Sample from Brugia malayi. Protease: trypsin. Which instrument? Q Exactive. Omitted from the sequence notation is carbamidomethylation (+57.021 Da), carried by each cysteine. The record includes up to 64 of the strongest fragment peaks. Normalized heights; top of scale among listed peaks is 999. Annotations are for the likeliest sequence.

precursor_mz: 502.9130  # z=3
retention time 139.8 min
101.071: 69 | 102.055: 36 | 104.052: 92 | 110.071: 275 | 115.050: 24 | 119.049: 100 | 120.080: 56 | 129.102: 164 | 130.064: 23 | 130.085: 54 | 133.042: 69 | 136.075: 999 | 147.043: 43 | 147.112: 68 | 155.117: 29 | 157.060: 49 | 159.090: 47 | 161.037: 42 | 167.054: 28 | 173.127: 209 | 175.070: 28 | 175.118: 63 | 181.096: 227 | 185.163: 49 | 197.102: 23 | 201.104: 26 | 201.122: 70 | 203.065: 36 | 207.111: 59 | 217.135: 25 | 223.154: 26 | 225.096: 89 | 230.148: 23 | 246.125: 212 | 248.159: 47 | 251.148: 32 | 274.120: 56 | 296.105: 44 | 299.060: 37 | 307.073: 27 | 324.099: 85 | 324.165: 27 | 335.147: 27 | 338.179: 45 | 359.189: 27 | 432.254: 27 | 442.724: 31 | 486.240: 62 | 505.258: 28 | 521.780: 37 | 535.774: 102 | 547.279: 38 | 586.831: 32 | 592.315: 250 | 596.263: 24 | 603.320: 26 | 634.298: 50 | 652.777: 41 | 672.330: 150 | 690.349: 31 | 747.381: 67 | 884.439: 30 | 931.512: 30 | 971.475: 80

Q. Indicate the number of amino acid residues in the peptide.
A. 12 amino acid residues.

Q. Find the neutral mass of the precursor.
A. 1505.717 Da, which is the difference m/z − 1.00728 multiplied by 3.

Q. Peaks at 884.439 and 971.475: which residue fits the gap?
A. Observed 87.036, residue mass 87.032, matched to serine (S).

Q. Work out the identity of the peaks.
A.
101.07 immonium Q
102.06 immonium E
110.07 immonium H
129.10 y1-H2O
130.09 y1-NH3
133.04 immonium C(cam)
136.08 immonium Y
147.11 y1
197.10 SH-CO internal
223.15 HL-CO internal
225.10 SH internal
230.15 y2-H2O
246.13 CI-CO internal
248.16 y2
251.15 HL internal
274.12 CI internal
296.11 a2
324.10 b2
324.17 VSH internal
338.18 SHL internal
359.19 y3-NH3
442.72 y7 2+
486.24 y8 2+
505.26 y4
535.77 y9 2+
592.32 y10 2+
634.30 y5
672.33 y11 2+
747.38 y6
884.44 y7
971.48 y8

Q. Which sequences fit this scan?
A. YCIVSHLEEQTK (prob. 99%)

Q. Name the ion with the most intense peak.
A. Identity of m/z 136.075: immonium Y - the immonium ion of tyrosine.

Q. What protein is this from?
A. Laminin related. see also lmb- protein 1, putative (Bma-lam-1, A0A4E9EVT0), residues 66 to 77 (shared; other genes: 1).

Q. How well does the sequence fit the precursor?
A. Computed m/z 502.9134, giving -0.8 ppm error.